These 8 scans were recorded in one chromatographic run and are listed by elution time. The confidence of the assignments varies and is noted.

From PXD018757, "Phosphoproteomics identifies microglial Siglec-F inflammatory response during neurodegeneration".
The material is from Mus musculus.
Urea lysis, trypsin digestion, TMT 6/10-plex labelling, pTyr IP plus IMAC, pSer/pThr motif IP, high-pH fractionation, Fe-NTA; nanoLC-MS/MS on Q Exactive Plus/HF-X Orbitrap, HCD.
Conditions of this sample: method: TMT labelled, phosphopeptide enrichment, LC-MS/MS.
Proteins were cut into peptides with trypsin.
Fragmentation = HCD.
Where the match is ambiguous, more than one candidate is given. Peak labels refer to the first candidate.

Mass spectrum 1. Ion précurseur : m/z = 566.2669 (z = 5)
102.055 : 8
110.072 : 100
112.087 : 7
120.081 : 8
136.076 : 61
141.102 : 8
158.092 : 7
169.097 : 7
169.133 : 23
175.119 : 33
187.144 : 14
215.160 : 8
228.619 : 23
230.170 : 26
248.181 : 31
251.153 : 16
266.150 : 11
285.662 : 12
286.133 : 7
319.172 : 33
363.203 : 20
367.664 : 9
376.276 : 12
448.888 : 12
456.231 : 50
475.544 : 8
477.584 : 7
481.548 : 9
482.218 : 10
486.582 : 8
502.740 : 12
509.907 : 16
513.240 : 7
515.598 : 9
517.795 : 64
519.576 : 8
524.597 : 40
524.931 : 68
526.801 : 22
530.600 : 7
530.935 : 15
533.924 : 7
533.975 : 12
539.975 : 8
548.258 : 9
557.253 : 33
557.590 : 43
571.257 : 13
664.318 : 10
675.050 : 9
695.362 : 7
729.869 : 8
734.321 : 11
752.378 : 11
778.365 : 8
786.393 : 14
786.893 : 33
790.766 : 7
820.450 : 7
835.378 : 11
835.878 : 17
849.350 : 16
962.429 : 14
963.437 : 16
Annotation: y1 = 175.119; y3 = 319.172; y4 = 456.231; y4²⁺ = 228.619; y5 = 571.257; y5²⁺ = 286.133; y6 = 734.321; y6²⁺ = 367.664; y7 = 849.350; y8 = 962.429; b2²⁺ = 251.153; b10³⁺ = 481.548; b11²⁺ = 778.365; b12²⁺ = 835.378; b12³⁺ = 557.253; y1-NH3 = 158.092; b3-H3PO4²⁺ = 285.662; b12-H3PO4²⁺ = 786.393; imm(H) = 110.072; imm(R-NH3) = 112.087; imm(F) = 120.081; imm(Y) = 136.076; tag ion = 230.170; b12³⁺ iso1 = 557.590; b12²⁺ iso1 = 835.878; y8 iso1 = 963.437
Peptide candidates:
#1 [+229.1629]-RDS[+79.9663]FDDRGPSLNPVLDYDHGSR (95%)
Mods: a TMT 6/10/11-plex tag on the N-terminus and phosphorylation on S3
Bond coverage: 11 of 21

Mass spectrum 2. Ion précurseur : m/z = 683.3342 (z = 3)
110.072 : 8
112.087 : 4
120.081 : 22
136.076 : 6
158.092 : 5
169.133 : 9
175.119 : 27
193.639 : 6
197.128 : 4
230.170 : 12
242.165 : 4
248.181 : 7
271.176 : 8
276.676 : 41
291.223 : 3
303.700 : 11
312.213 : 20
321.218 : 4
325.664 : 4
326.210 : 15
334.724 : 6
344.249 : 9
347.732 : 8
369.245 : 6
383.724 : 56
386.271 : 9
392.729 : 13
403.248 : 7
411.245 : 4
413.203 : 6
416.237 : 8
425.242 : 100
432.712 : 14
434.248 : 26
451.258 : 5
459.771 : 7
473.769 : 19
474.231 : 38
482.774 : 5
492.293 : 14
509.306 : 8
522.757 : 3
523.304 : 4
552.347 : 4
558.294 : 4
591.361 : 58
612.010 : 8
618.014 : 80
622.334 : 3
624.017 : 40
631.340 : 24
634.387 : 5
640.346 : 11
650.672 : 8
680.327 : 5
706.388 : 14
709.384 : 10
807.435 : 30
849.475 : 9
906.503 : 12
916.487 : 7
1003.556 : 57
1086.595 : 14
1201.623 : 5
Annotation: y1 = 175.119; y4 = 492.293; y5 = 591.361; y6 = 706.388; y7 = 807.435; y8 = 906.503; y9 = 1003.556; b1 = 386.271; b1²⁺ = 193.639; b2²⁺ = 242.165; b3²⁺ = 325.664; b5²⁺ = 432.712; y1-NH3 = 158.092; y2-NH3 = 271.176; y10-H3PO4 = 1086.595; y11-H3PO4 = 1201.623; b3-H3PO4 = 552.347; b3-H3PO4²⁺ = 276.676; b4-H3PO4²⁺ = 326.210; b5-H3PO4²⁺ = 383.724; b6-H3PO4²⁺ = 474.231; b7-H3PO4²⁺ = 522.757; b10-H3PO4²⁺ = 680.327; prec-H3PO4³⁺ = 650.672; internal PV-CO = 169.133; internal PV = 197.128; internal PVTD = 413.203; imm(R-NH3) = 112.087; imm(F) = 120.081; tag ion = 230.170
Peptide candidates:
#1 [+229.1629]-RPS[+79.9663]VDT[+79.9663]PVTDVGFLR (99%)
Mods: a TMT 6/10/11-plex tag on the N-terminus, phosphorylation on S3 and phosphorylation on T6
Bond coverage: 11 of 14

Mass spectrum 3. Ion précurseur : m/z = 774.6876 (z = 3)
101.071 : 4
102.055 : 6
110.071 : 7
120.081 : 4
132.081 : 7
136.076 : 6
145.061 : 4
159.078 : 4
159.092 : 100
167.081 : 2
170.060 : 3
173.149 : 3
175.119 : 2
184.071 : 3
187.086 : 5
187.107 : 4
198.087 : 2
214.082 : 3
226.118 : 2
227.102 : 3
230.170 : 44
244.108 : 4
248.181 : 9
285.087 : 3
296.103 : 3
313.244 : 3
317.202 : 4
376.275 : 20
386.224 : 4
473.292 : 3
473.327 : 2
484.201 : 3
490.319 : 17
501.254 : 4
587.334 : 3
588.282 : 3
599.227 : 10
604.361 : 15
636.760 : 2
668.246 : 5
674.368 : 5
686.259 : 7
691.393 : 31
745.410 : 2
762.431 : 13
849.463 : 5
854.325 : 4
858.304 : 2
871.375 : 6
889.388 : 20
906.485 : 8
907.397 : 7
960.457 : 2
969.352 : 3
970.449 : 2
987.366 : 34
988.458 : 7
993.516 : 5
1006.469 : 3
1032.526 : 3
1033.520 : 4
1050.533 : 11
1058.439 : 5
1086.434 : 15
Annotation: y1 = 376.275; y2 = 490.319; y3 = 604.361; y4 = 691.393; y5 = 762.431; y6 = 849.463; y7 = 906.485; y8 = 993.516; y9 = 1050.533; b1 = 317.202; b2 = 484.201; b3 = 599.227; b4 = 686.259; b6 = 987.366; b7 = 1086.434; y2-NH3 = 473.292; y3-NH3 = 587.334; y4-NH3 = 674.368; y5-NH3 = 745.410; y9-H2O = 1032.526; y9-NH3 = 1033.520; b2-H3PO4 = 386.224; b3-H3PO4 = 501.254; b4-H3PO4 = 588.282; b4-H2O = 668.246; b5-H2O = 854.325; b6-H3PO4 = 889.388; b6-H2O = 969.352; b7-H3PO4 = 988.458; a7 = 1058.439; internal GS = 145.061; internal SA = 159.078; internal WG = 244.108; imm(W) = 159.092; tag ion = 230.170
Peptide candidates:
#1 [+229.1629]-SS[+79.9663]DSWDVWGSGSASNNK[+229.1629] (95%)
Mods: a TMT 6/10/11-plex tag on the N-terminus, phosphorylation on S2 and a TMT 6/10/11-plex tag on K17
Bond coverage: 15 of 16

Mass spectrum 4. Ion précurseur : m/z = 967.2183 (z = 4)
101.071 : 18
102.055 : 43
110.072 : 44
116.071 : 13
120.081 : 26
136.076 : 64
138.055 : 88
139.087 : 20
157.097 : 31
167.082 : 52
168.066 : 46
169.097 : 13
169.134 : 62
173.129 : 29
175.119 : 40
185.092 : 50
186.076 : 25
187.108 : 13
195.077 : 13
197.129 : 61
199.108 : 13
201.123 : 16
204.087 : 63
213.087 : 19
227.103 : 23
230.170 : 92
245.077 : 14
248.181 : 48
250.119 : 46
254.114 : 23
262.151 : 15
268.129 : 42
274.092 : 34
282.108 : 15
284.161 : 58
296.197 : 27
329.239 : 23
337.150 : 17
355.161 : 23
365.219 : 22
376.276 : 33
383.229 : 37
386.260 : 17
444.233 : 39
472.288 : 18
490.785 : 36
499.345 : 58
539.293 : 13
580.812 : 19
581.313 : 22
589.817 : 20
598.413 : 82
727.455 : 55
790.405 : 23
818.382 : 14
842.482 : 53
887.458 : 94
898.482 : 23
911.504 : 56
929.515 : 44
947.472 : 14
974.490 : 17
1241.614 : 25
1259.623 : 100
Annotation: y1 = 175.119; y2 = 262.151; y8 = 790.405; y9 = 887.458; y9²⁺ = 444.233; y10 = 974.490; y13 = 1259.623; b1 = 329.239; b2 = 386.260; b3 = 499.345; b4 = 598.413; b5 = 727.455; b6 = 842.482; b7 = 929.515; y13-H2O = 1241.614; b7-H2O = 911.504; internal VPS = 284.161; internal PVV = 296.197; internal PVVS = 383.229; imm(E) = 102.055; tag ion = 230.170
Peptide candidates:
#1 [+229.1629]-VGLVEDSPSTAGDGDDS[+79.9663]PVVSLTVPSTSPPSSSGLSR (40%)
#2 [+229.1629]-VGLVEDSPS[+79.9663]TAGDGDDSPVVSLTVPSTSPPSSSGLSR (20%)
#3 [+229.1629]-VGLVEDSPST[+79.9663]AGDGDDSPVVSLTVPSTSPPSSSGLSR (10%)
#4 [+229.1629]-VGLVEDSPSTAGDGDDSPVVS[+79.9663]LTVPSTSPPSSSGLSR (10%)

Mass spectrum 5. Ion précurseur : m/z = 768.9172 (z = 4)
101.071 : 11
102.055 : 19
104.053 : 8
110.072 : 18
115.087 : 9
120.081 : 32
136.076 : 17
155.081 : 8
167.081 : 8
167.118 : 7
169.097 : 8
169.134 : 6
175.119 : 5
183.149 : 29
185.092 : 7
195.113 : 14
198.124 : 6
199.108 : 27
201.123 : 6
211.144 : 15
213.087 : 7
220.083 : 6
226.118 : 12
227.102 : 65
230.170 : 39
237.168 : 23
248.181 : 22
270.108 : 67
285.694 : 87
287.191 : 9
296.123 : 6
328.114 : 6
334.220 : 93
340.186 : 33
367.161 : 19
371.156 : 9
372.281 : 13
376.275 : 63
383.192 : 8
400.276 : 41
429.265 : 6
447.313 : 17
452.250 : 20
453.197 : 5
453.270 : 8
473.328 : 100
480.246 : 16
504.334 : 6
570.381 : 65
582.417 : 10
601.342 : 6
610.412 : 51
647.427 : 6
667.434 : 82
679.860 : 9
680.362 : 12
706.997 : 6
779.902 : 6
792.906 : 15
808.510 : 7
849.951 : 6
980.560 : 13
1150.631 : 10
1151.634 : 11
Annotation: y1 = 376.275; y2 = 473.328; y2²⁺ = 237.168; y3 = 570.381; y3²⁺ = 285.694; y4 = 667.434; y4²⁺ = 334.220; b1 = 287.191; b2 = 400.276; b4 = 610.412; b6 = 808.510; b8 = 980.560; b10-H3PO4 = 1150.631; a2 = 372.281; a4 = 582.417; internal PG = 155.081; internal PP-CO = 167.118; internal IP-CO = 183.149; internal DP-CO = 185.092; internal PP = 195.113; internal PT = 199.108; internal IP = 211.144; internal DP = 213.087; internal PE = 227.102; internal PGD = 270.108; internal PEL = 340.186; internal PGDP = 367.161; internal PTGD = 371.156; internal LPGD = 383.192; internal PEPE = 453.197; internal PELL = 453.270; internal PGDPL = 480.246; imm(E) = 102.055; tag ion = 230.170; b10-H3PO4 iso1 = 1151.634
Peptide candidates:
#1 [+229.1629]-GIPLPTGDTS[+79.9663]PEPELLPGDPLPPPK[+229.1629] (75%)
#2 [+229.1629]-GIPLPTGDT[+79.9663]SPEPELLPGDPLPPPK[+229.1629] (15%)

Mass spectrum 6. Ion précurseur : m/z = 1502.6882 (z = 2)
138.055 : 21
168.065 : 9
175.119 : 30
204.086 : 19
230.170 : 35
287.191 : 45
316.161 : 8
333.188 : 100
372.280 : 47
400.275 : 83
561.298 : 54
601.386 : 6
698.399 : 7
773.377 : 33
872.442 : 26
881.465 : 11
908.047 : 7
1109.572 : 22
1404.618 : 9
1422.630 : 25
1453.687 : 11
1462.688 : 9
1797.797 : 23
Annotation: y1 = 175.119; y3 = 333.188; y5 = 561.298; y7 = 773.377; y8 = 872.442; y12 = 1422.630; y15 = 1797.797; b1 = 287.191; b2 = 400.275; b5 = 698.399; y3-NH3 = 316.161; y12-H2O = 1404.618; b7-H3PO4 = 881.465; b9-H3PO4 = 1109.572; a2 = 372.280; prec-H3PO4²⁺ = 1453.687; tag ion = 230.170
Peptide candidates:
#1 [+229.1629]-GLPSNNS[+79.9663]LDFLDEEYEVPDLDGTR (80%)
#2 [+229.1629]-GLPS[+79.9663]NNSLDFLDEEYEVPDLDGTR (10%)

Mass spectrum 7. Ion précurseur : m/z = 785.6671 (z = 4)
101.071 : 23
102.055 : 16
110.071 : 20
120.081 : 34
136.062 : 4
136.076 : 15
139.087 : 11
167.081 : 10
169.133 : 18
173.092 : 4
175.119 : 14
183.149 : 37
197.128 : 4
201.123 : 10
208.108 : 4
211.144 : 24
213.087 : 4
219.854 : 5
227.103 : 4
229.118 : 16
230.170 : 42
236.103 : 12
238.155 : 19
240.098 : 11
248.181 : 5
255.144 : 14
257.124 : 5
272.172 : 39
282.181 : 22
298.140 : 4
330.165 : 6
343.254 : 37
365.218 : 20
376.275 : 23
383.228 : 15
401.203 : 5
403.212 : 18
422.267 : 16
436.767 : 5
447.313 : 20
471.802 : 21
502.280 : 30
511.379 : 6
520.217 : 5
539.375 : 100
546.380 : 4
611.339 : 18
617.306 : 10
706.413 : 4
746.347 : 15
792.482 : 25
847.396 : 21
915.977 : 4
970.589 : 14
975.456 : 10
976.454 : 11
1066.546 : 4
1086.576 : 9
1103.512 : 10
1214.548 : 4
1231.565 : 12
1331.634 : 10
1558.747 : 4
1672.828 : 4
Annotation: y1 = 175.119; y2 = 272.172; y3 = 403.212; y4 = 502.280; y5 = 617.306; y6 = 746.347; y7 = 847.396; y8 = 975.456; y9 = 1103.512; y10 = 1231.565; y13 = 1558.747; b1 = 343.254; b3 = 539.375; b8 = 1086.576; y2-NH3 = 255.144; y10-NH3 = 1214.548; b6-H3PO4 = 792.482; a3 = 511.379; internal PIA = 282.181; internal TID = 330.165; internal PIAT = 383.228; internal ATID = 401.203; internal PIATID = 611.339; imm(Q) = 101.071; imm(E) = 102.055; tag ion = 230.170; y8 iso1 = 976.454
Peptide candidates:
#1 [+229.1629]-IPVPSS[+79.9663]PVPIATIDLVQQQTEDVMPR (65%)
#2 [+229.1629]-IPVPS[+79.9663]SPVPIATIDLVQQQTEDVMPR (35%)

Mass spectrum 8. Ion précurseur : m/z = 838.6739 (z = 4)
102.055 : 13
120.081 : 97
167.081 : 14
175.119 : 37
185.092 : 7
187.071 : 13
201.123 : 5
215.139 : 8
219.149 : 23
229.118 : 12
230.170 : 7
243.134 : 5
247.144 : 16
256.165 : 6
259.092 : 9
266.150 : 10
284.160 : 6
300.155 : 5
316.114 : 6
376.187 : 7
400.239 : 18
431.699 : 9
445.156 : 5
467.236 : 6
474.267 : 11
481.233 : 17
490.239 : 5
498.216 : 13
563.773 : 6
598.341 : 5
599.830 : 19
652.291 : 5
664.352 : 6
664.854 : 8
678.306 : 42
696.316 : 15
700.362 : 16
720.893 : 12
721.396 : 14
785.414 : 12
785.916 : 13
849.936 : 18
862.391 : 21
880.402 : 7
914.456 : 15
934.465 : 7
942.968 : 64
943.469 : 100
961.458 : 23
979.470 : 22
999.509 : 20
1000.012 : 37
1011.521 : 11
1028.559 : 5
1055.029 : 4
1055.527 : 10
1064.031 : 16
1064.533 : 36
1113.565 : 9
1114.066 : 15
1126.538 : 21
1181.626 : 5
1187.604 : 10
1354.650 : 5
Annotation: y1 = 175.119; y4 = 474.267; y6 = 700.362; y11²⁺ = 599.830; y12²⁺ = 664.352; y13²⁺ = 720.893; y14²⁺ = 785.414; y15²⁺ = 849.936; y16²⁺ = 914.456; y17²⁺ = 942.968; y18²⁺ = 999.509; y19²⁺ = 1064.031; y20²⁺ = 1113.565; b2 = 498.216; b4 = 696.316; b6 = 880.402; b7 = 979.470; b8 = 1126.538; b10 = 1354.650; y9-NH3 = 1011.521; y11-NH3 = 1181.626; y19-H2O²⁺ = 1055.029; y19-NH3²⁺ = 1055.527; b2-H3PO4 = 400.239; b4-H3PO4 = 598.341; b4-H2O = 678.306; b6-H2O = 862.391; b7-H2O = 961.458; internal PS-H2O = 167.081; internal PS = 185.092; internal GE = 187.071; internal VT = 201.123; internal EL-CO = 215.139; internal VF-CO = 219.149; internal VE = 229.118; internal EL = 243.134; internal VF = 247.144; internal EE = 259.092; internal PSV-H2O = 266.150; internal PSV = 284.160; internal ELG = 300.155; internal GEE = 316.114; internal FVE = 376.187; internal GEEE = 445.156; imm(E) = 102.055; imm(F) = 120.081; tag ion = 230.170; y12²⁺ iso1 = 664.854; y13²⁺ iso1 = 721.396; y14²⁺ iso1 = 785.916; y17²⁺ iso1 = 943.469; y18²⁺ iso1 = 1000.012; y19²⁺ iso1 = 1064.533; y20²⁺ iso1 = 1114.066
Peptide candidates:
#1 [+229.1629]-TS[+79.9663]PTPSVFVELGEEELEAVTARPEAVER (65%)
#2 [+229.1629]-T[+79.9663]SPTPSVFVELGEEELEAVTARPEAVER (30%)